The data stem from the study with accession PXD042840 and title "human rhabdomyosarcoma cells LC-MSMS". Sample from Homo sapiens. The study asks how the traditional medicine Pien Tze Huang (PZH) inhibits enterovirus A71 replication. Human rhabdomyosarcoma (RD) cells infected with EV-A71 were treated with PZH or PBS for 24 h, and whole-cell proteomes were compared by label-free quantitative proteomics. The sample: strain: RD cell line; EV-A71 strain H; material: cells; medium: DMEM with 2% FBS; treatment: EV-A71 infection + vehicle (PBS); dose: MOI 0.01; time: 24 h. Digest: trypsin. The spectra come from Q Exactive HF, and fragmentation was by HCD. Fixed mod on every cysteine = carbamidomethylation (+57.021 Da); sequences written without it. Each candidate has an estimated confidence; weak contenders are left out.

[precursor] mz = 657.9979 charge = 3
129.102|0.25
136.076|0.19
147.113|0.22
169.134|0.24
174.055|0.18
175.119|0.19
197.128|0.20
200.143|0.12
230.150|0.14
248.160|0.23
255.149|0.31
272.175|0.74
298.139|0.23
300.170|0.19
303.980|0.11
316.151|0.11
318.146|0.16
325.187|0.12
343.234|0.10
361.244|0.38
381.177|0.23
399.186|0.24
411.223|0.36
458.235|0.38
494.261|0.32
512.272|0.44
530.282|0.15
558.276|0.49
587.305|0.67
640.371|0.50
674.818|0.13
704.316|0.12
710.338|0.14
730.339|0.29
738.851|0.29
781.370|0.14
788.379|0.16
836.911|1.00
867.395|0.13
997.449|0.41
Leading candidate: WLPVQESSTDDKKPGER
Estimated confidence: probable
Modified residues: none; Precursor mass error: +1.1 ppm; Matched intensity: 36%; Bonds covered: 6 of 16; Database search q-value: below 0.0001; Organism: Homo sapiens; Order not shown by the fragments: W1-L2, E6-K13, P14-E16
Peak identities: y1 at 175.12 | a2 at 272.18 | b2 at 300.17 | internal-PVQ at 325.19 | y4 at 458.24 | y10-NH3++ at 558.28 | y12++ at 674.82 | y13-NH3++ at 730.34 | y13++ at 738.85 | y14++ at 788.38 | y15++ at 836.91